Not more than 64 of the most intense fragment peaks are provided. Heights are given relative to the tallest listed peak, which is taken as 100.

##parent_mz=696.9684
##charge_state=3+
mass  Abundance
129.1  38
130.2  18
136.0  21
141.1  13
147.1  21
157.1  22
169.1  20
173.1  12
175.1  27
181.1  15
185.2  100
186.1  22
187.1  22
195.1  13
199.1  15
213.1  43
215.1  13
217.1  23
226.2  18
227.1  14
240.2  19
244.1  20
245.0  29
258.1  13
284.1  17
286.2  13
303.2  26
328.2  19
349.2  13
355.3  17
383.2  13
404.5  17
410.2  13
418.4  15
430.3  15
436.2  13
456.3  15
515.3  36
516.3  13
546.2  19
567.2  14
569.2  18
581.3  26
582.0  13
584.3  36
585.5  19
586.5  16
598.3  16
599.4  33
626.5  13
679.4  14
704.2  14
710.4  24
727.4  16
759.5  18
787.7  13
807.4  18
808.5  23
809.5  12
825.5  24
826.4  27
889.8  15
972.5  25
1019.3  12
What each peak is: 129.1 y1-H2O; 147.1 y1; 185.2 a2; 195.1 b2-H2O; 213.1 b2; 258.1 y4++; 286.2 y2-NH3; 303.2 y2; 328.2 b3; 515.3 y4; 516.3 y4 iso1; 825.5 y7-H3PO4
Possible identities:
* IVDEQGDM(ox)DFQIS(ph)PDRK (confidence 99%)
Monoisotopic mass: 2087.8871 Da | Error: -1.8 ppm | Bond coverage: 5 of 16 | Organism: Mus musculus

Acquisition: This one is from Mus musculus. Data were collected on Orbitrap Fusion Lumos. Fragment m/z values are accurate only to about 0.5.